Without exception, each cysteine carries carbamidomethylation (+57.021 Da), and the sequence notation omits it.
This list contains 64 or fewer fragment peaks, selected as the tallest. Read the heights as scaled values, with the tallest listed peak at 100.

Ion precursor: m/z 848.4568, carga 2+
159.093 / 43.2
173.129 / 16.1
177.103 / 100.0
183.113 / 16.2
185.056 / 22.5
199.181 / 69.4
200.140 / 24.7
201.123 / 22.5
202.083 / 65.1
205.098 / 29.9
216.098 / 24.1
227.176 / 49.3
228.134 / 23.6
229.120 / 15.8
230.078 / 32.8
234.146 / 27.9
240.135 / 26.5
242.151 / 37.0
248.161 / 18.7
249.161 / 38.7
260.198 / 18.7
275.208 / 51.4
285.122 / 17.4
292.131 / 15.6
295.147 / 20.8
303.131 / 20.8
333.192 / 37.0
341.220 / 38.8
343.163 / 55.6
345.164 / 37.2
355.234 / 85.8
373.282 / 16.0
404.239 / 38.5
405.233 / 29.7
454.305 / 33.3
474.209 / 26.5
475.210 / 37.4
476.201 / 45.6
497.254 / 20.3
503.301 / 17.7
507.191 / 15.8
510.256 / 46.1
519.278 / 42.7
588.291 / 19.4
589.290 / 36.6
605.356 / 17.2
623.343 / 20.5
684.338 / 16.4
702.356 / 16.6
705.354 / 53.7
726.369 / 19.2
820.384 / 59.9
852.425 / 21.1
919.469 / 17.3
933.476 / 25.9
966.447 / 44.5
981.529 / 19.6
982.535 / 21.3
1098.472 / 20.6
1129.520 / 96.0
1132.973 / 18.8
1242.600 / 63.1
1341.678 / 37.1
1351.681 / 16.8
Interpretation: ILQVLYNNDIFESK
Probability correct: 0.99
Mods: none
Peptide ends: one end was not made by the enzyme
Residues the ladder does not order: N8-D9, F11-E12, S13-K14
Peak identities:
159.093 / 43.2 <n/a>
173.129 / 16.1 <n/a>
177.103 / 100.0 <n/a>
183.113 / 16.2 <n/a>
185.056 / 22.5 <n/a>
199.181 / 69.4 <a_2>
200.140 / 24.7 <n/a>
201.123 / 22.5 <n/a>
202.083 / 65.1 <n/a>
205.098 / 29.9 <n/a>
216.098 / 24.1 <n/a>
227.176 / 49.3 <b_2>
228.134 / 23.6 <n/a>
229.120 / 15.8 <n/a>
230.078 / 32.8 <n/a>
234.146 / 27.9 <y_2>
240.135 / 26.5 <n/a>
242.151 / 37.0 <n/a>
248.161 / 18.7 <n/a>
249.161 / 38.7 <n/a>
260.198 / 18.7 <n/a>
275.208 / 51.4 <n/a>
285.122 / 17.4 <n/a>
292.131 / 15.6 <n/a>
295.147 / 20.8 <n/a>
303.131 / 20.8 <n/a>
333.192 / 37.0 <n/a>
341.220 / 38.8 <int(LQV)>
343.163 / 55.6 <int(NDI)>
345.164 / 37.2 <n/a>
355.234 / 85.8 <b_3>
373.282 / 16.0 <n/a>
404.239 / 38.5 <n/a>
405.233 / 29.7 <n/a>
454.305 / 33.3 <b_4>
474.209 / 26.5 <n/a>
475.210 / 37.4 <y_8-NH3++>
476.201 / 45.6 <n/a>
497.254 / 20.3 <n/a>
503.301 / 17.7 <n/a>
507.191 / 15.8 <n/a>
510.256 / 46.1 <y_4>
519.278 / 42.7 <n/a>
588.291 / 19.4 <n/a>
589.290 / 36.6 <n/a>
605.356 / 17.2 <n/a>
623.343 / 20.5 <y_5>
684.338 / 16.4 <n/a>
702.356 / 16.6 <n/a>
705.354 / 53.7 <n/a>
726.369 / 19.2 <y_12-H2O++>
820.384 / 59.9 <n/a>
852.425 / 21.1 <y_7>
919.469 / 17.3 <n/a>
933.476 / 25.9 <n/a>
966.447 / 44.5 <y_8>
981.529 / 19.6 <n/a>
982.535 / 21.3 <n/a>
1098.472 / 20.6 <n/a>
1129.520 / 96.0 <y_9>
1132.973 / 18.8 <n/a>
1242.600 / 63.1 <y_10>
1341.678 / 37.1 <y_11>
1351.681 / 16.8 <n/a>

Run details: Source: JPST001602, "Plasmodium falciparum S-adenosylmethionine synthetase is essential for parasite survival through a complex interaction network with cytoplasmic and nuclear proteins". Sample details: organism: Plasmodium falciparum; strain: NF54; extract: streptavidin pull-down of biotinylated proteins; method: nanoLC-MS/MS Orbitrap Exploris 480 DDA positive mode. Digestion enzyme: trypsin. Peptides were fragmented with HCD.